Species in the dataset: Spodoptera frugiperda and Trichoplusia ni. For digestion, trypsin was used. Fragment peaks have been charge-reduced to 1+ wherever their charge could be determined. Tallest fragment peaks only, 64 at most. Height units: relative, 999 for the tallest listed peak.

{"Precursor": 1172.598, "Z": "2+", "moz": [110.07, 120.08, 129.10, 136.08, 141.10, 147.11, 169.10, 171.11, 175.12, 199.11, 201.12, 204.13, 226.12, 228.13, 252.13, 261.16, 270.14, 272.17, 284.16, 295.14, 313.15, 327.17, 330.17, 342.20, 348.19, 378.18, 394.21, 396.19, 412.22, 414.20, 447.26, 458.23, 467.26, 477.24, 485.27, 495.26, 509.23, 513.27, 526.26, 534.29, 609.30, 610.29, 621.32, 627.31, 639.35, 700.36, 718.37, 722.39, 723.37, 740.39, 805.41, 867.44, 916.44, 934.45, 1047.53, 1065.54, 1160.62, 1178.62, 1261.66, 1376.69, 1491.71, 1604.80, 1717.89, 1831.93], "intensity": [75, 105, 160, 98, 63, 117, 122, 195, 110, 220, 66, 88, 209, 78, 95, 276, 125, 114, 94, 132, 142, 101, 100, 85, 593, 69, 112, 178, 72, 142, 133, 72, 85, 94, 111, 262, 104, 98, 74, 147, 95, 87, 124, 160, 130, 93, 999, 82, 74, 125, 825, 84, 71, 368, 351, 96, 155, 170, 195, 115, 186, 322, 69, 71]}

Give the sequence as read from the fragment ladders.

In neutral form, the 2+ precursor at m/z 1172.598 has a mass of 2343.181 Da.

The y series is read from the C-terminus and starts from water plus a proton (19.018):
y1 147.11: +128.09 = K
y2 204.13: +57.02 = G
y3 261.16: +57.03 = G
y4 348.19: +87.03 = S
y5 447.26: +99.07 = V
y6 534.29: +87.03 = S
y7 621.32: +87.03 = S
y8 718.37: +97.05 = P
y9 805.41: +87.04 = S
y10 934.45: +129.04 = E
y11 1047.53: +113.08 = L/I
y12 1160.62: +113.09 = L/I
y13 1261.66: +101.04 = T
y14 1376.69: +115.03 = D
y15 1491.71: +115.02 = D
y16 1604.80: +113.09 = L/I
y17 1717.89: +113.09 = L/I
y18 1831.93: +114.04 = N
From the last y ion up to MH+: 512.26 = residues not identified by this step

Series: b; read from: N-terminus; start: a proton (1.007):
b2 199.11: +198.10 = perhaps P + T (order unknown)
b3 270.14: +71.03 = A
b4 327.17: +57.03 = G
b5 414.20: +87.03 = S
b6 513.27: +99.07 = V
b7 627.31: +114.04 = N
b8 740.39: +113.08 = L/I

Sequence with mass gaps: {198.10}AGSVNLLDDTLLESPSSVSGGK. L = Leu or Ile.

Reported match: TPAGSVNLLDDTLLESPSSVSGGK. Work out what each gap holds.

TP weighs 198.100, for the gap of 198.10.
Whole peptide: calculated 2343.181 Da, measured 2343.181.

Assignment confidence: 0.99
Peak assignments: 147.11 y_1+, 204.13 y_2+, 261.16 y_3+, 348.19 y_4+, 447.26 y_5+, 534.29 y_6+, 621.32 y_7+, 718.37 y_8+, 805.41 y_9+, 934.45 y_10+, 1047.53 y_11+, 1160.62 y_12+, 1261.66 y_13+, 1376.69 y_14+, 1491.71 y_15+, 1604.80 y_16+, 1717.89 y_17+, 1831.93 y_18+, 199.11 b_2+, 270.14 b_3+, 327.17 b_4+, 414.20 b_5+, 513.27 b_6+, 627.31 b_7+, 740.39 b_8+, 129.10 y_1-H2O+, 700.36 y_8-H2O+, 916.44 y_10-H2O+, 252.13 b_3-H2O+, 396.19 b_5-H2O+, 495.26 b_6-H2O+, 609.30 b_7-H2O+, 610.29 b_7-NH3+, 722.39 b_8-H2O+, 723.37 b_8-NH3+, 171.11 a_2+, 485.27 a_6+, 141.10 internal PA-CO, 169.10 internal PA, 226.12 internal PAG, 228.13 internal NL, 313.15 internal PAGS, 342.20 internal LLD, 412.22 internal PAGSV, 458.23 internal PSSVS, 526.26 internal PAGSVN